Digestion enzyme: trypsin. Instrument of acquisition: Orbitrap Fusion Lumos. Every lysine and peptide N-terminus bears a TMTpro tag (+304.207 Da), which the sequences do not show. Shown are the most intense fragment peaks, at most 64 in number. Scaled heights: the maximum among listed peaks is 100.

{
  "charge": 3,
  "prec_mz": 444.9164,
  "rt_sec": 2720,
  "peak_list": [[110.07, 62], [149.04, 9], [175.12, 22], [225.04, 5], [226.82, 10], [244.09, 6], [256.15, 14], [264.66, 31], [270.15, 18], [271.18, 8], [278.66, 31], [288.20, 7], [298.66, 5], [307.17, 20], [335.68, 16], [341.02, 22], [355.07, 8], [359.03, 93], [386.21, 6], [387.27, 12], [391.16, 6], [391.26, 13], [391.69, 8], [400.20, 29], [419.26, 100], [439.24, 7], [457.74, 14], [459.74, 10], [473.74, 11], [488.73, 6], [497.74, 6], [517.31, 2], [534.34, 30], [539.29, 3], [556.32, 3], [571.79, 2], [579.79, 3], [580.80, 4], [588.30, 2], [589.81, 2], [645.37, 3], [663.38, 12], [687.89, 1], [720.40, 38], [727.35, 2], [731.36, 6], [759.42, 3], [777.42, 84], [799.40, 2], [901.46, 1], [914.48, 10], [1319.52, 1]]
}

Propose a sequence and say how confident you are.
* NHGGEFVLR: 99%

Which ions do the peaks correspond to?
110.07: imm. H
175.12: y1
244.09: internal-GGE
270.15: b2-17^2
271.18: y2-17
278.66: b2^2
288.20: y2
298.66: b3-17^2
307.17: b3^2
335.68: b4^2
387.27: y3
391.16: internal-GGEF
391.26: a1
391.69: b5-17^2
400.20: b5^2
419.26: b1
439.24: precursor-17^3
457.74: y8^2
473.74: b6^2
517.31: y4-17
534.34: y4
539.29: b2-17
556.32: b2
645.37: y5-18
663.38: y5
720.40: y6
759.42: y7-18
777.42: y7
799.40: b5
914.48: y8

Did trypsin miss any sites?
No, none.

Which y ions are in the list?
y1, y2, y3, y4, y5, y6, y7 and y8.

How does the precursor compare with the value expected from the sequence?
The computed m/z is 444.9163; the error is therefore +0.2 ppm.

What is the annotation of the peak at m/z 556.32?
m/z 556.32 = b2; the first 2 residues (NH), charge 1+.